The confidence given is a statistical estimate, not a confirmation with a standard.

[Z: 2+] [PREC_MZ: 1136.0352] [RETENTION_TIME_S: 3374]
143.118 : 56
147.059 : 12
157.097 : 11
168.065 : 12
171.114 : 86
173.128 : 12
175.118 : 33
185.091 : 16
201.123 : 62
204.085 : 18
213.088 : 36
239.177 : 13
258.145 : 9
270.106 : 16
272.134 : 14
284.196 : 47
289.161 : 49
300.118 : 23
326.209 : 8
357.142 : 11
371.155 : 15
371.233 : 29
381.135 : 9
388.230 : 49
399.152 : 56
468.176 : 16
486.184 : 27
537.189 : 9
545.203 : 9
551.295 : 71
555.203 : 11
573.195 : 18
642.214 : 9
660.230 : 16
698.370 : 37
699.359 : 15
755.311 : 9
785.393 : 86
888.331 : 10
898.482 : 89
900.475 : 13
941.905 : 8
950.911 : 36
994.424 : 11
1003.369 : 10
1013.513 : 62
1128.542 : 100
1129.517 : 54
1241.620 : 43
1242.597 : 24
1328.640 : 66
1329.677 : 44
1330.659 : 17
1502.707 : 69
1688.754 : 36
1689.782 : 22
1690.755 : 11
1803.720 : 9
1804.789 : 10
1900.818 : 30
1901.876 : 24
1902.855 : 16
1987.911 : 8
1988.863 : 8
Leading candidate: AVISPDGEC[+71.0371]SIDDLSFYVNR - 0.90
Precursor mass error: +1.5 ppm | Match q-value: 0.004 | From protein: A-kinase anchor protein 4 (AKAP4, Q5JQC9) | Residues: 204-223 | Species: Homo sapiens | Precursor neutral mass: 2270.056 Da | Residues the ladder does not order: A1-V2, P5-D6, G7-E8
Peak identities:
- 143.118: a2
- 157.097: internal SP-CO
- 171.114: b2
- 173.128: internal IS-CO
- 175.118: y1
- 185.091: internal SP
- 201.123: internal IS
- 213.088: internal PD
- 270.106: internal PDG
- 272.134: y2-NH3
- 284.196: b3
- 289.161: y2
- 300.118: internal SPD
- 357.142: internal SPDG
- 371.233: b4
- 388.230: y3
- 399.152: internal PDGE
- 551.295: y4
- 573.195: internal PDGEC[+71.0371]
- 660.230: internal PDGEC[+71.0371]S
- 698.370: y5
- 785.393: y6
- 898.482: y7
- 941.905: y16-H2O²⁺
- 950.911: y16²⁺
- 994.424: y17²⁺
- 1013.513: y8
- 1128.542: y9
- 1241.620: y10
- 1328.640: y11
- 1502.707: y12
- 1688.754: y14
- 1900.818: y16

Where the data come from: The sample under study is from Homo sapiens. Peptides were generated by digestion with trypsin. What were the spectra measured on? Q Exactive HF.